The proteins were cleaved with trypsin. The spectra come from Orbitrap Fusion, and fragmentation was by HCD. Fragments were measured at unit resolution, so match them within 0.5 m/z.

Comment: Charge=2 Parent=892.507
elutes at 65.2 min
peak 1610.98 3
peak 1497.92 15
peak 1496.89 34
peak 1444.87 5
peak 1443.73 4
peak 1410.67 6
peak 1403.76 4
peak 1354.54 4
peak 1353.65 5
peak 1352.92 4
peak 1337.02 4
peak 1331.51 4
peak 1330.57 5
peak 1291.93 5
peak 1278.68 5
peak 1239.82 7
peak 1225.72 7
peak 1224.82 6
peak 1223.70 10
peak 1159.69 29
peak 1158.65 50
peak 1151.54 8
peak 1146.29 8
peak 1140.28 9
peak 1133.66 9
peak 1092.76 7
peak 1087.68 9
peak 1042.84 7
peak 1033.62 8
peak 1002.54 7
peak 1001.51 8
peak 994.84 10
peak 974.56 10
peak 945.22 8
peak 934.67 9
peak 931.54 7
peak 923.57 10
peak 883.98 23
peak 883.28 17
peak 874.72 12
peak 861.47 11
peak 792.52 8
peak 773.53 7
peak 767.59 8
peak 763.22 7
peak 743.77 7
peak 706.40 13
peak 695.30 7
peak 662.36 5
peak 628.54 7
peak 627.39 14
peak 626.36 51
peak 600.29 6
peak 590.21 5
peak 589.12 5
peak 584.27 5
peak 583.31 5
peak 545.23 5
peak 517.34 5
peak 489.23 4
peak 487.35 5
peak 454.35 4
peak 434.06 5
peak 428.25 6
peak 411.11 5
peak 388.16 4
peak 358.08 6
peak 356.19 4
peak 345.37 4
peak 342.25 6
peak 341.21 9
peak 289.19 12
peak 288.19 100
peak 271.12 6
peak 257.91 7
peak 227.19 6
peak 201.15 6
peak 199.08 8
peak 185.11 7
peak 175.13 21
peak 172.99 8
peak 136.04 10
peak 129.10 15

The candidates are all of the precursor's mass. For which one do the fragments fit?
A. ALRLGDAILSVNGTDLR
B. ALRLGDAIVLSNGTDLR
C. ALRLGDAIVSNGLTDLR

A, i.e. ALRLGDAILSVNGTDLR. b and y ion matches: 16 for A, 14 for B and 14 for C.

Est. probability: 0.99
Ions assigned:
ion	m/z
y1	175.13
b2	185.11
y2-NH3	271.12
y2	288.19
b3	341.21
b4	454.35
y4-NH3	487.35
b6	626.36
b6 13C	627.39
b8-H2O	792.52
y8	861.47
precursor-H2O++	883.28
b9	923.57
y9	974.56
y10	1087.68
b11-NH3	1092.76
y11	1158.65
y11 13C	1159.69
b12	1223.70
b12 13C	1224.82
y14	1443.73
b15	1496.89
b15 13C	1497.92